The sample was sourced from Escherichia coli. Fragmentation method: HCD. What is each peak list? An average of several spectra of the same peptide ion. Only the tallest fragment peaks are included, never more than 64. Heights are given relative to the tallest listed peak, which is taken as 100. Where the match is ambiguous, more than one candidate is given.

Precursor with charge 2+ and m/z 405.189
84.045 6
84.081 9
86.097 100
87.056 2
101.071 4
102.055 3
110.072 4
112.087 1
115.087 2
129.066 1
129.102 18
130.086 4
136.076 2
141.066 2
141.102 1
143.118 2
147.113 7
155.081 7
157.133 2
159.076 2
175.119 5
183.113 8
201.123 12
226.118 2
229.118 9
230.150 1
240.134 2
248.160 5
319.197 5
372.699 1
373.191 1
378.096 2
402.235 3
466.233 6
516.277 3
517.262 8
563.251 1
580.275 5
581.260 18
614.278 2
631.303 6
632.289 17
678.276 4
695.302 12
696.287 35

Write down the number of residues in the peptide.
7 amino acid residues.

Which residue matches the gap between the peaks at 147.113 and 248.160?
Delta = 101.047; match: threonine (T) (residue mass 101.048).

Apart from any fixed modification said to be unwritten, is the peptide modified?
Yes, as follows: deamidation on N3 and oxidation on M4.

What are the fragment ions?
y1 +K (147.113); y2 +T (248.160); y3 +A (319.197); y4 +M[Oxidation] (466.233); y5 +N[Deamidated] (581.260); y6 +D (696.287); b2 +LD (229.118); y1-H2O (129.102); y1-NH3 (130.086); y2-H2O (230.150); y4-CH4SO (402.235); y5-CH4SO (517.262); y5-H2O (563.251); y6-CH4SO (632.289); y6-H2O (678.276); a2 (201.123); precursor-CH4SO^2 (373.191); internal-DN[Deamidated]M[Oxidation] (378.096); immonium K-NH3 (84.081); immonium L/I (86.097)

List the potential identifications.
1. LDN[Deamidated]M[Oxidation]ATK 99%

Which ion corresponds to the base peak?
Peak at m/z 86.097, assigned immonium L/I: the immonium ion of leucine or isoleucine.

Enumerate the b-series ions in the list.
b2.

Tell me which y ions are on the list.
y1, y2, y3, y4, y5 and y6.